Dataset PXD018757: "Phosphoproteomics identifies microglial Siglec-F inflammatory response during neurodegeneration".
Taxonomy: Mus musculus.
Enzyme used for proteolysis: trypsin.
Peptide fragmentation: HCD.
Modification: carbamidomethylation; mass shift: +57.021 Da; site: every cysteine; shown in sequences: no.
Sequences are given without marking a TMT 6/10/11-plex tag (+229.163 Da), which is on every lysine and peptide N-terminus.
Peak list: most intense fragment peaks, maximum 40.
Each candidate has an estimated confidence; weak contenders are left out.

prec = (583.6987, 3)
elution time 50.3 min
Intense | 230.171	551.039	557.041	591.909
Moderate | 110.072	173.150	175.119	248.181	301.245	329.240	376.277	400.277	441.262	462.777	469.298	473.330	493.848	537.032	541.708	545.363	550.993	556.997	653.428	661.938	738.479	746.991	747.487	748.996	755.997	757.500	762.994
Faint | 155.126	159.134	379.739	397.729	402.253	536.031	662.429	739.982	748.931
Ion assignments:
| m/z | ion |
|---|---|
| 230.171 | whole tag |
| 301.245 | a1 |
| 329.240 | b1 |
| 376.277 | y1 |
| 400.277 | b2 |
| 469.298 | b3-H3PO4 |
| 473.330 | y2 |
| 493.848 | y4^2 |
| 551.039 | precursor-H3PO4^3 |
| 591.909 | y6^2 |
| 661.938 | y8-H3PO4^2 |
Proposed peptide: VAS(+79.97)PVKRPK
Certainty: firm
Alternative assignments: none found
Formula: C68[13C]12H141N17[15N]3O20P | Theoretical neutral mass: 1748.0682 Da | Intensity explained: 47% | Bond coverage: 6 of 8 | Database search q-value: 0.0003 | Order not fixed by the main ion series: P4-V5, K6-R7